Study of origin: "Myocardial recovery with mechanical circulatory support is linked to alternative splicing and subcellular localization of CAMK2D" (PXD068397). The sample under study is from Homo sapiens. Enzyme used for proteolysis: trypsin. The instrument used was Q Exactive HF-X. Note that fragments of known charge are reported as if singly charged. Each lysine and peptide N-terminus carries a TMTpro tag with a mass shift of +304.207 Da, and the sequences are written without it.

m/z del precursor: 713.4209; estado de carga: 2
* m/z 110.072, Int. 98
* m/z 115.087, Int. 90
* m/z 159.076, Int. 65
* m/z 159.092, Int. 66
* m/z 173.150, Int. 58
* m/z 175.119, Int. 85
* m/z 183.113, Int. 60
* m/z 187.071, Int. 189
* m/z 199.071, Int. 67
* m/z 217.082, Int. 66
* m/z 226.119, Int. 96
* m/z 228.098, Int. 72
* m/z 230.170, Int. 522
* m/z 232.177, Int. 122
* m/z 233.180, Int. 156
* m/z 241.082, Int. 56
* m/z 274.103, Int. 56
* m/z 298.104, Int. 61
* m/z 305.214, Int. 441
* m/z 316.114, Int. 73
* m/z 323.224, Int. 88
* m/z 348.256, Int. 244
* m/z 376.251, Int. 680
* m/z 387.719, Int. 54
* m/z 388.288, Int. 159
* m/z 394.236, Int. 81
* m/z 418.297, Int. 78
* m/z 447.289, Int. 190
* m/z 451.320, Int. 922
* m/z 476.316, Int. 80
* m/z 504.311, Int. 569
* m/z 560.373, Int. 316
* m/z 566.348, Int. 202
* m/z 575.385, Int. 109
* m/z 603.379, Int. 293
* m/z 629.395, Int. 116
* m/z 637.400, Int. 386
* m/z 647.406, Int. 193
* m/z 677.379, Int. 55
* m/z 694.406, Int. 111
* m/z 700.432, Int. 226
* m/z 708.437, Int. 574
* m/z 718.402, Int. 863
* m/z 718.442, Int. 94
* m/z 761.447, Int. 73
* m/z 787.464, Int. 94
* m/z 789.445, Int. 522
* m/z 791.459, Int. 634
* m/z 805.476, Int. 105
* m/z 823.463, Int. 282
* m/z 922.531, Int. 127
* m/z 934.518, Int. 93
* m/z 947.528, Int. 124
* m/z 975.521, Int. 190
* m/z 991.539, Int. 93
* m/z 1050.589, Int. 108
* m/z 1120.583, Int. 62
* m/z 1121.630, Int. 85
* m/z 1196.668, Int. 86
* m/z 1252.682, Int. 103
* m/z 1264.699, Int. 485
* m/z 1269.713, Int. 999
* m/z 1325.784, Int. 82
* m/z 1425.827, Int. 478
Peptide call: AQVDAWK
Confidence: secure
Chemical formula: C53[13C]14H106N12[15N]4O17 | Mass error: -0.0 ppm | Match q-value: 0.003 | Observed mass: 1424.827 Da | Cleavage: one end was not made by the enzyme | Order not shown by the fragments: none
Matched peaks: 159.076 internal DA-CO, 159.092 W immonium, 187.071 internal DA, 305.214 intact tag, 348.256 a1, 376.251 b1, 451.320 y1, 476.316 a2, 504.311 b2, 575.385 a3, 603.379 b3, 637.400 y2, 708.437 y3, 718.402 b4, 761.447 a5, 789.445 b5, 823.463 y4, 922.531 y5, 947.528 a6, 975.521 b6, 1050.589 y6, 1425.827 precursor